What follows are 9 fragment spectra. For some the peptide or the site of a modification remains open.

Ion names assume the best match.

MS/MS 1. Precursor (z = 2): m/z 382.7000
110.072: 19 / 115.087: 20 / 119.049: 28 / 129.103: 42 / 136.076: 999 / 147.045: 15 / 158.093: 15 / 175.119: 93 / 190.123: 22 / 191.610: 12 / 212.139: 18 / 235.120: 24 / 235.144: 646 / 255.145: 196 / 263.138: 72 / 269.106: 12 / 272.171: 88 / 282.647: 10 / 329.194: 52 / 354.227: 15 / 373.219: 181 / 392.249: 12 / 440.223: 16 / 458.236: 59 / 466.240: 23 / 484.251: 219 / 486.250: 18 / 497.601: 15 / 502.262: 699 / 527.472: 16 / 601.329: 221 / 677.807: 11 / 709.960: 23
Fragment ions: {"175.12": "y1 +R", "272.17": "y2 +P", "373.22": "y3 +T", "502.26": "y4 +E", "601.33": "y5 +V", "263.14": "b2 +YV", "158.09": "y1-NH3", "255.15": "y2-NH3", "484.25": "y4-H2O", "235.14": "a2", "136.08": "imm Y"}
Top candidate: YVETPR
Conf.: confident

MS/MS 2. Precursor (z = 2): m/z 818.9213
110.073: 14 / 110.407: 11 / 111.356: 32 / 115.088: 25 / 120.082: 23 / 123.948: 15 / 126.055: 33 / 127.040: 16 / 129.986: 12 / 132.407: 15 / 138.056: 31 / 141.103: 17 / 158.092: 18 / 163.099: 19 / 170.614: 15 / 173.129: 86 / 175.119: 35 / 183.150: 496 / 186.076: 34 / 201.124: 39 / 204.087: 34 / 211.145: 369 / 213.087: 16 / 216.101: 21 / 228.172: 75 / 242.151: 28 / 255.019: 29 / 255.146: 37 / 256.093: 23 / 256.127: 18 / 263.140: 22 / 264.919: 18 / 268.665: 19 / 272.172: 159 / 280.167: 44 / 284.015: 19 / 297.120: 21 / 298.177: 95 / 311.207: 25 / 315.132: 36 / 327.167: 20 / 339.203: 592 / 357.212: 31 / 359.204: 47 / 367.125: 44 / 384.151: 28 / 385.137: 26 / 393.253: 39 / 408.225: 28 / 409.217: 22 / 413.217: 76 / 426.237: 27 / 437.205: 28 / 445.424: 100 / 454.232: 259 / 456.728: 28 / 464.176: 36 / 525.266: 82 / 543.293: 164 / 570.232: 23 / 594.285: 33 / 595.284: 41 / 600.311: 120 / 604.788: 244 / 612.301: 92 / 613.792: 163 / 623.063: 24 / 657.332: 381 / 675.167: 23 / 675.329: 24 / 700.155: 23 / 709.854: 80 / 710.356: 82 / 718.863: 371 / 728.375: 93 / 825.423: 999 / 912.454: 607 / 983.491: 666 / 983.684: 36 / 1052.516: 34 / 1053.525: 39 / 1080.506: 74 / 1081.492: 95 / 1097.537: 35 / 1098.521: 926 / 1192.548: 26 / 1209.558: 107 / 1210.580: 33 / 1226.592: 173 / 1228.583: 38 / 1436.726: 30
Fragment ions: {"175.12": "y1 +R", "272.17": "y2 +P", "359.20": "y3 +S", "543.29": "y5 +PS", "600.31": "y6 +G", "657.33": "y7 +G", "728.38": "y8 +A", "825.42": "y9 +P", "413.22": "y9 2+", "912.45": "y10 +S", "456.73": "y10 2+", "983.49": "y11 +A", "1098.52": "y12 +D", "1226.59": "y13 +Q", "613.79": "y13 2+", "1436.73": "y15 +PL", "718.86": "y15 2+", "201.12": "b2 +SL", "298.18": "b3 +P", "158.09": "y1-NH3", "255.15": "y2-NH3", "710.36": "y8-H2O", "1080.51": "y12-H2O", "1081.49": "y12-NH3", "1209.56": "y13-NH3", "604.79": "y13-H2O 2+", "709.85": "y15-H2O 2+", "280.17": "b3-H2O", "393.25": "b4-H2O", "173.13": "a2", "183.15": "internal LP-CO", "211.15": "internal LP", "242.15": "internal LQ", "256.13": "internal ASP", "315.13": "internal QDA", "327.17": "internal ASPA", "339.20": "internal PLQ", "454.23": "internal PLQD", "525.27": "internal PLQDA", "612.30": "internal PLQDAS"}
Top candidate: SLPLQDASPAGGPSSPR
Conf.: confident

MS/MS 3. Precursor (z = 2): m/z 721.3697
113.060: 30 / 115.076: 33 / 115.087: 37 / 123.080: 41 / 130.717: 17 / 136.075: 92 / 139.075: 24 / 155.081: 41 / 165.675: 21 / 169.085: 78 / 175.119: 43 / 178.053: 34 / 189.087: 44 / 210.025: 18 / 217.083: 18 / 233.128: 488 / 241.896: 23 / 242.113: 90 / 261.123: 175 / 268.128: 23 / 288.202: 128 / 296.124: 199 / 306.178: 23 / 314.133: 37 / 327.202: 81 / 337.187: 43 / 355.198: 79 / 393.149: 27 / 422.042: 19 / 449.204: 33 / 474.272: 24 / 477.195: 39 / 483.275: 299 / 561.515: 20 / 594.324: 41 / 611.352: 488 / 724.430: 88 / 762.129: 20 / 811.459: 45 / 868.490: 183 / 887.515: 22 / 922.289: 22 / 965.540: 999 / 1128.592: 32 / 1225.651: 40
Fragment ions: {"175.12": "y1 +R", "288.20": "y2 +L", "611.35": "y5 +PPE", "724.43": "y6 +L", "811.46": "y7 +S", "868.49": "y8 +G", "965.54": "y9 +P", "483.28": "y9 2+", "1128.59": "y10 +Y", "1225.65": "y11 +P", "217.08": "b2 +DT", "314.13": "b3 +P", "477.20": "b4 +Y", "594.32": "y5-NH3", "474.27": "y9-H2O 2+", "296.12": "b3-H2O", "189.09": "a2", "449.20": "a4", "155.08": "internal PG", "233.13": "internal PY-CO", "242.11": "internal PGS", "261.12": "internal PY", "355.20": "internal PGSL", "136.08": "imm Y"}
Top candidate: DTPYPGSLPPELR
Conf.: confident

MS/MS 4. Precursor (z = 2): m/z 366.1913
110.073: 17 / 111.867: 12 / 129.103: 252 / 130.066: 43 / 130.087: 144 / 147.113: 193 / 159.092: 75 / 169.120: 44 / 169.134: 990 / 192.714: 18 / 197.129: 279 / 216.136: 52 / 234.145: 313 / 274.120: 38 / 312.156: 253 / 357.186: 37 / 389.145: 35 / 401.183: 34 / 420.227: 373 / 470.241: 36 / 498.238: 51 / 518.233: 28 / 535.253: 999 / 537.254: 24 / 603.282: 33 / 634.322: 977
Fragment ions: {"147.11": "y1 +K", "234.15": "y2 +S", "420.23": "y3 +W", "535.25": "y4 +D", "634.32": "y5 +V", "197.13": "b2 +PV", "312.16": "b3 +D", "498.24": "b4 +W", "129.10": "y1-H2O", "130.09": "y1-NH3", "216.14": "y2-H2O", "169.13": "a2", "470.24": "a4", "357.19": "precursor-H2O 2+", "274.12": "internal WS", "389.15": "internal DWS", "401.18": "internal VDW", "159.09": "imm W"}
Top candidate: PVDWSK
Conf.: confident

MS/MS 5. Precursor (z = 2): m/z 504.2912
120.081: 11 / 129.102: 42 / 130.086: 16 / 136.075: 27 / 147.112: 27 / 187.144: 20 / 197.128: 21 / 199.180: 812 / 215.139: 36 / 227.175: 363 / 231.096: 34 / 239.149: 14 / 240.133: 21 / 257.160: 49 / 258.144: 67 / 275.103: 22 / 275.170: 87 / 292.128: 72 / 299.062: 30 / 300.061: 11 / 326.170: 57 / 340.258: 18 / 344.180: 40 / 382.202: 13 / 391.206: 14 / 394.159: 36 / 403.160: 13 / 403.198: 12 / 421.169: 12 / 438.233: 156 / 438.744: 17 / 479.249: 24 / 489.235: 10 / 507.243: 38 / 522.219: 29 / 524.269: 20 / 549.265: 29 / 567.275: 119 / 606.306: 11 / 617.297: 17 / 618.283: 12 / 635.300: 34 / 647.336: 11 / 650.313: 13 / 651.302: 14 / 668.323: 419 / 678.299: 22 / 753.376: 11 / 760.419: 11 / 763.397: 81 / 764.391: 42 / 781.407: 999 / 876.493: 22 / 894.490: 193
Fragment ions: {"147.11": "y1 +K", "275.17": "y2 +Q", "438.23": "y3 +Y", "567.28": "y4 +E", "668.32": "y5 +T", "781.41": "y6 +L", "391.21": "y6 2+", "894.49": "y7 +L", "227.18": "b2 +LL", "340.26": "b3 +L", "129.10": "y1-H2O", "130.09": "y1-NH3", "257.16": "y2-H2O", "258.14": "y2-NH3", "549.27": "y4-H2O", "650.31": "y5-H2O", "651.30": "y5-NH3", "763.40": "y6-H2O", "382.20": "y6-H2O 2+", "438.74": "y7-H2O 2+", "199.18": "a2", "187.14": "internal LT-CO", "197.13": "internal LT-H2O", "215.14": "internal LT", "231.10": "internal TE", "292.13": "internal YQ", "326.17": "internal LTE-H2O", "344.18": "internal LTE", "394.16": "internal TEY", "403.16": "internal EYQ-H2O", "421.17": "internal EYQ", "507.24": "internal LTEY", "522.22": "internal TEYQ", "136.08": "imm Y"}
Top candidate: LLLTEYQK
Conf.: confident

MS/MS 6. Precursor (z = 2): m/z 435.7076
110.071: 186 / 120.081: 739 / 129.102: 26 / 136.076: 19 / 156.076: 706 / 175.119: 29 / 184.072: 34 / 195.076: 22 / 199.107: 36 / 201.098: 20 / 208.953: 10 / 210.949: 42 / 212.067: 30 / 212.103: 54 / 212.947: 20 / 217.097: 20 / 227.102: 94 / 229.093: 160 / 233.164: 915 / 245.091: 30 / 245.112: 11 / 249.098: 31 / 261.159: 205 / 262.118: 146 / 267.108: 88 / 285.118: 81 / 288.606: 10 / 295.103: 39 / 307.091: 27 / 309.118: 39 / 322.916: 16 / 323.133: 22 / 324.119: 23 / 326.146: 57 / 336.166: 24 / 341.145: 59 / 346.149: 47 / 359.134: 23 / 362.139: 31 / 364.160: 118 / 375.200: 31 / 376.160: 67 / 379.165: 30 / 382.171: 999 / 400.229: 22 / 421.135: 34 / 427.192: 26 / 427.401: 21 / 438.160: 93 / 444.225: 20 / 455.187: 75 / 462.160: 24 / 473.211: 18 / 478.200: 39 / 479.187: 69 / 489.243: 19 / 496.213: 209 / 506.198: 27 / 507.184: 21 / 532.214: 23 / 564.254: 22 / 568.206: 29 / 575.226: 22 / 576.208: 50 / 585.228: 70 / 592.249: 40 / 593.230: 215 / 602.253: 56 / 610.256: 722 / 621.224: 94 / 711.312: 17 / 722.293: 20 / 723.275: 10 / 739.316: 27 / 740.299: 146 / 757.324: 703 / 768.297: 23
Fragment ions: {"156.08": "y1 +H", "285.12": "y2 +E", "382.17": "y3 +P", "496.21": "y4 +N", "610.26": "y5 +N", "757.32": "y6 +F", "379.17": "y6 2+", "261.16": "b2 +IF", "375.20": "b3 +N", "489.24": "b4 +N", "267.11": "y2-H2O", "364.16": "y3-H2O", "478.20": "y4-H2O", "479.19": "y4-NH3", "592.25": "y5-H2O", "593.23": "y5-NH3", "739.32": "y6-H2O", "740.30": "y6-NH3", "233.16": "a2", "427.19": "precursor-NH3 2+", "199.11": "internal PE-CO", "201.10": "internal NN-CO", "212.10": "internal NP", "227.10": "internal PE", "229.09": "internal NN", "262.12": "internal FN", "323.13": "internal NPE-H2O", "326.15": "internal NNP", "341.15": "internal NPE", "376.16": "internal FNN", "455.19": "internal NNPE", "473.21": "internal FNNP", "110.07": "imm H", "120.08": "imm F"}
Top candidate: IFNNPEH
Conf.: confident

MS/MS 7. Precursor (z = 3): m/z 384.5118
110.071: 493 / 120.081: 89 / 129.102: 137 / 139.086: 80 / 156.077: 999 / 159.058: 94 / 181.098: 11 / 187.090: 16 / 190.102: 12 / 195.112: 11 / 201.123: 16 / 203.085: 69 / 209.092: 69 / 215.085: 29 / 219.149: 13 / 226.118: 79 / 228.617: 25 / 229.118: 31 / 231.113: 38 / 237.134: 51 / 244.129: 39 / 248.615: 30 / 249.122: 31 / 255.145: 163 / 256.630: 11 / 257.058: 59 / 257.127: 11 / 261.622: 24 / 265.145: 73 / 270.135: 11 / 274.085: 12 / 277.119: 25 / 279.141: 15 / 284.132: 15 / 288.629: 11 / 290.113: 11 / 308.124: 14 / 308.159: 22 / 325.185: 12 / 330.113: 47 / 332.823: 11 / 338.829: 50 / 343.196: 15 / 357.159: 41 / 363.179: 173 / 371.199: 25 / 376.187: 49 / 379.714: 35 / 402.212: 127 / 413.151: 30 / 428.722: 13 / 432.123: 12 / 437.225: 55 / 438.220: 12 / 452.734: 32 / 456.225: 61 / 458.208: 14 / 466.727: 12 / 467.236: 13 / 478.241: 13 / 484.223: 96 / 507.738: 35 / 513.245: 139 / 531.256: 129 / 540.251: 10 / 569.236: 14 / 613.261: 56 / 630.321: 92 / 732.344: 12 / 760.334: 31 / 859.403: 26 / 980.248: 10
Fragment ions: {"156.08": "y1 +H", "255.15": "y2 +V", "402.21": "y3 +F", "531.26": "y4 +E", "630.32": "y5 +V", "379.71": "y6 2+ +K", "437.23": "y7 2+ +D", "237.13": "y2-H2O", "513.25": "y4-H2O", "257.13": "y4-H2O 2+", "371.20": "y6-NH3 2+", "215.09": "b2-CH4SO", "330.11": "b3-CH4SO", "458.21": "b4-CH4SO", "363.18": "precursor-CH4SO 3+", "201.12": "internal VE-CO", "229.12": "internal VE", "244.13": "internal DK", "249.12": "internal EF-CO", "277.12": "internal EF", "343.20": "internal DKV", "376.19": "internal VEF", "110.07": "imm H", "120.08": "imm F"}
Top candidate: M[+15.9949]MDKVEFVH
Conf.: tentative
Competing matches: MM[+15.9949]DKVEFVH (tentative)

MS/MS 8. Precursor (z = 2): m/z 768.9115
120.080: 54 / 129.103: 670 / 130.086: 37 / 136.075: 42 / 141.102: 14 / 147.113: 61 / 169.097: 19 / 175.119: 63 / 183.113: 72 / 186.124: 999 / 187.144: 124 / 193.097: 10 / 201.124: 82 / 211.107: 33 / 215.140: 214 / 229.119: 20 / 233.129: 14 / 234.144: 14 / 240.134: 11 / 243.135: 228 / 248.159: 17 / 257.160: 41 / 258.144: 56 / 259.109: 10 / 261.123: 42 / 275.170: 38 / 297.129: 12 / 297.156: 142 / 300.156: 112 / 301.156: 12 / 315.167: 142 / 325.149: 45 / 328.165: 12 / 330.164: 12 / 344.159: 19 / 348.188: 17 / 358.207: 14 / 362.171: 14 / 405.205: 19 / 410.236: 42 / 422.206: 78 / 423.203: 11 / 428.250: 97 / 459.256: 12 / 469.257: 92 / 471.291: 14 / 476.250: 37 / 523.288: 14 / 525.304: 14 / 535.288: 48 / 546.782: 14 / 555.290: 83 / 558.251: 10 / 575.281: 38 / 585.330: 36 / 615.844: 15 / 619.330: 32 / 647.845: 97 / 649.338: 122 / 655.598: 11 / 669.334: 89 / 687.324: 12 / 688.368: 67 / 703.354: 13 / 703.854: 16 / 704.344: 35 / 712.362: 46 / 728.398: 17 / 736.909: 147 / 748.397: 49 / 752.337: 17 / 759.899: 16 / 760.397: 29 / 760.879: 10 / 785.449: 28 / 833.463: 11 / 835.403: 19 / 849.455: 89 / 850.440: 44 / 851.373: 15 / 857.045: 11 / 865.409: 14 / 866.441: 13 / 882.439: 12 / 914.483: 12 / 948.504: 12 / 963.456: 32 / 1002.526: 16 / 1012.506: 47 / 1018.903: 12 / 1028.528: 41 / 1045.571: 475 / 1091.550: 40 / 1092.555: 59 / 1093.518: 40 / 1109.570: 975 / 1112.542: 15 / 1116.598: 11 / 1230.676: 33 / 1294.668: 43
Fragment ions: {"147.11": "y1 +K", "275.17": "y2 +Q", "422.21": "y3 +M[+15.9949]", "535.29": "y4 +L", "649.34": "y5 +N", "748.40": "y6 +V", "849.46": "y7 +T", "1012.51": "y8 +Y", "1109.57": "y9 +P", "555.29": "y9 2+", "619.33": "y10 2+ +K", "1294.67": "y11 +G", "647.85": "y11 2+", "712.36": "y12 2+ +E", "243.14": "b2 +IE", "300.16": "b3 +G", "428.25": "b4 +K", "525.30": "b5 +P", "688.37": "b6 +Y", "1002.53": "b9 +TVN", "129.10": "y1-H2O", "130.09": "y1-NH3", "257.16": "y2-H2O", "258.14": "y2-NH3", "358.21": "y3-CH4SO", "471.29": "y4-CH4SO", "785.45": "y7-CH4SO", "1045.57": "y9-CH4SO", "1091.55": "y9-H2O", "1092.56": "y9-NH3", "523.29": "y9-CH4SO 2+", "546.78": "y9-NH3 2+", "615.84": "y11-CH4SO 2+", "703.35": "y12-H2O 2+", "703.85": "y12-NH3 2+", "410.24": "b4-H2O", "215.14": "a2", "736.91": "precursor-CH4SO 2+", "759.90": "precursor-H2O 2+", "760.40": "precursor-NH3 2+", "183.11": "internal TV-H2O", "186.12": "internal GK", "201.12": "internal TV", "233.13": "internal PY-CO", "261.12": "internal PY", "297.16": "internal EGK-H2O", "315.17": "internal EGK", "344.16": "internal PYT-H2O", "362.17": "internal PYT", "575.28": "internal PYTVN", "136.08": "imm Y"}
Top candidate: IEGKPYTVNLM[+15.9949]QK
Conf.: confident

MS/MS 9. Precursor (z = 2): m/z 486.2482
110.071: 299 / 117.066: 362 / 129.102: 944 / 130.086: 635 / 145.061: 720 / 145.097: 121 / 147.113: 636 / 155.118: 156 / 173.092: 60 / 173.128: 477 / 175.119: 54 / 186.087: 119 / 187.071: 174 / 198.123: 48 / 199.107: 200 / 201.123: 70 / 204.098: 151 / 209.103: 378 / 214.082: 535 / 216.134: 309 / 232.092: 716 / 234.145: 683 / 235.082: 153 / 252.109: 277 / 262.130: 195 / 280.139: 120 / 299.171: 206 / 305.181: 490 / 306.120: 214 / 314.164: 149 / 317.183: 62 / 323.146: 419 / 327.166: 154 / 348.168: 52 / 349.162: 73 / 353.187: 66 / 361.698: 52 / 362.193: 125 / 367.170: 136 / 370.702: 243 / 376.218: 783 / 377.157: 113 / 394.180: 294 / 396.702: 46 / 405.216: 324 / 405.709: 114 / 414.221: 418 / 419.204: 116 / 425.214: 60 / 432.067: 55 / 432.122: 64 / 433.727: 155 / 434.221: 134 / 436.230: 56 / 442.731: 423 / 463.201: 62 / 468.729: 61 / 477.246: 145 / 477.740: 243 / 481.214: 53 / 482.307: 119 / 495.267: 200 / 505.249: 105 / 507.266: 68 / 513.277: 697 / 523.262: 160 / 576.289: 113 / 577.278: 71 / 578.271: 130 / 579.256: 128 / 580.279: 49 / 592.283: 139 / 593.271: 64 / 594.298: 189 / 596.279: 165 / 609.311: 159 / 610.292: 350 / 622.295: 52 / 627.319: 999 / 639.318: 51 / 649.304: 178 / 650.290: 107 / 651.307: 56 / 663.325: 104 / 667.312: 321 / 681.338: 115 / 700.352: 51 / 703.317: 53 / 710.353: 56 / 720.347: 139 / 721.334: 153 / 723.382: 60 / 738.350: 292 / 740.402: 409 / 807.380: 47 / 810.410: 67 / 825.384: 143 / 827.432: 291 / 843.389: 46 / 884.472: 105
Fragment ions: {"147.11": "y1 +K", "234.15": "y2 +S", "305.18": "y3 +A", "376.22": "y4 +A", "513.28": "y5 +H", "627.32": "y6 +N", "314.16": "y6 2+", "740.40": "y7 +L", "370.70": "y7 2+", "827.43": "y8 +S", "414.22": "y8 2+", "442.73": "y9 2+ +G", "145.06": "b2 +SG", "232.09": "b3 +S", "596.28": "b6 +LNH", "667.31": "b7 +A", "738.35": "b8 +A", "825.38": "b9 +S", "129.10": "y1-H2O", "130.09": "y1-NH3", "216.13": "y2-H2O", "495.27": "y5-H2O", "609.31": "y6-H2O", "610.29": "y6-NH3", "723.38": "y7-NH3", "361.70": "y7-H2O 2+", "362.19": "y7-NH3 2+", "810.41": "y8-NH3", "405.22": "y8-H2O 2+", "405.71": "y8-NH3 2+", "433.73": "y9-H2O 2+", "434.22": "y9-NH3 2+", "214.08": "b3-H2O", "327.17": "b4-H2O", "578.27": "b6-H2O", "579.26": "b6-NH3", "649.30": "b7-H2O", "650.29": "b7-NH3", "720.35": "b8-H2O", "807.38": "b9-H2O", "117.07": "a2", "204.10": "a3", "639.32": "a7", "710.35": "a8", "477.25": "precursor-H2O 2+", "173.13": "internal SL-CO", "201.12": "internal SL", "209.10": "internal HA", "252.11": "internal NH", "280.14": "internal HAA", "323.15": "internal NHA", "367.17": "internal HAAS", "394.18": "internal NHAA", "436.23": "internal LNHA", "110.07": "imm H"}
Top candidate: SGSLNHAASK
Conf.: confident

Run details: This sample is of Homo sapiens origin. Ion dissociation was performed by HCD.